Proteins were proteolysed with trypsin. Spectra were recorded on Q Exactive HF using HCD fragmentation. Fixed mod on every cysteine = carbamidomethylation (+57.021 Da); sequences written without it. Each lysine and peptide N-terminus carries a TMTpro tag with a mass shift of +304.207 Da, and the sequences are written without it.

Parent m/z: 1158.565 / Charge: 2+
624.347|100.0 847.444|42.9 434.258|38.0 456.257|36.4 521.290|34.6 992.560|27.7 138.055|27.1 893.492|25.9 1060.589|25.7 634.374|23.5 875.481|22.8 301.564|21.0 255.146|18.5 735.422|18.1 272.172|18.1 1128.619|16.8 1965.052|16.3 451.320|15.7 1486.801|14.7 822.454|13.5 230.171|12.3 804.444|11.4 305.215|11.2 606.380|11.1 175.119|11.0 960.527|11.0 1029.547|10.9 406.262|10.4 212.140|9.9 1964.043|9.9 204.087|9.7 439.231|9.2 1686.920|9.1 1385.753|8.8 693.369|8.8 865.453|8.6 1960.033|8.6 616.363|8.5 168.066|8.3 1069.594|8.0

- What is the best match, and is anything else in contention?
  ESITSAVVS[Phospho]LPGS[Phospho]PAPSPR (very strong, 99%)

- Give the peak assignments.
  175.12 [y1]; 255.15 [y2-17]; 272.17 [y2]; 305.22 [tag ion]; 406.26 [a1]; 434.26 [b1]; 439.23 [y4-17]; 456.26 [y4]; 521.29 [b2]; 606.38 [a3]; 616.36 [b3-18]; 624.35 [y6]; 634.37 [b3]; 693.37 [y7-98]; 735.42 [b4]; 804.44 [b5-18]; 822.45 [b5]; 847.44 [y9-98]; 875.48 [b6-18]; 893.49 [b6]; 960.53 [y10-98]; 992.56 [b7]

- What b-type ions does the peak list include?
  b1, b2, b3, b4, b5, b6 and b7.

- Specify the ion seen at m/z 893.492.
  The peak at m/z 893.492 is the ion b6, which here means the first 6 residues (ESITSA), charge 1+.

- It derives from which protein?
  Formin-2 (Fmn2, Q9JL04), residues 365 to 383.

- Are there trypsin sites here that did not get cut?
  None.